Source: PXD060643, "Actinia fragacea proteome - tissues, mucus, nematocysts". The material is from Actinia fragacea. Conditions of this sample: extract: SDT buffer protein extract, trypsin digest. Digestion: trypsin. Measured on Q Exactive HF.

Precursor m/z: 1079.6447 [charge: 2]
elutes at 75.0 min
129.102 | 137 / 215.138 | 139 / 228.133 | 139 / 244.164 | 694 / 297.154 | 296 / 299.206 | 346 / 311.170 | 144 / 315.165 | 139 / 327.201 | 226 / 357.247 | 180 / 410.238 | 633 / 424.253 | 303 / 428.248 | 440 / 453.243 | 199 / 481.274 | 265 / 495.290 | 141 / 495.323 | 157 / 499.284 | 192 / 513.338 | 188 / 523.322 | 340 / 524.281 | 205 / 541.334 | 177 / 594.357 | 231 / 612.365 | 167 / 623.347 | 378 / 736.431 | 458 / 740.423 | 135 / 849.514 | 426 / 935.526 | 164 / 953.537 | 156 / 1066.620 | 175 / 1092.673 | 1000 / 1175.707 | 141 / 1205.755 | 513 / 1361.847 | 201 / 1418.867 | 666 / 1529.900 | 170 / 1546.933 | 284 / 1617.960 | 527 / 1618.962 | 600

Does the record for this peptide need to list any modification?
No, nothing to report.

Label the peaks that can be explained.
{"244.164": "y2", "357.247": "y3", "1092.673": "y10", "1205.755": "y11", "1361.847": "y13", "1418.867": "y14", "1546.933": "y15", "1617.960": "y16", "228.133": "b3", "327.201": "b4", "428.248": "b5", "541.334": "b6", "612.365": "b7", "740.423": "b8", "953.537": "b11", "1066.620": "b12", "129.102": "y1-18", "1529.900": "y15-17", "410.238": "b5-18", "523.322": "b6-18", "594.357": "b7-18", "935.526": "b11-18", "299.206": "a4", "513.338": "a6", "215.138": "int. TI", "315.165": "int. GGVT", "424.253": "int. VLPN", "453.243": "int. PNIQ", "524.281": "int. PNIQA", "623.347": "int. PNIQAV", "1618.962": "y16 M+1"}

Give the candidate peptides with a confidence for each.
LGGVTIAQGGVLPNIQAVLLPK
How sure: 90%

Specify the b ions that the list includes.
b3, b4, b5, b6, b7, b8, b11 and b12.

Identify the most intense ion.
m/z: 1092.673 | Ion: y10 | Description: the last 10 residues (PNIQAVLLPK), charge 1+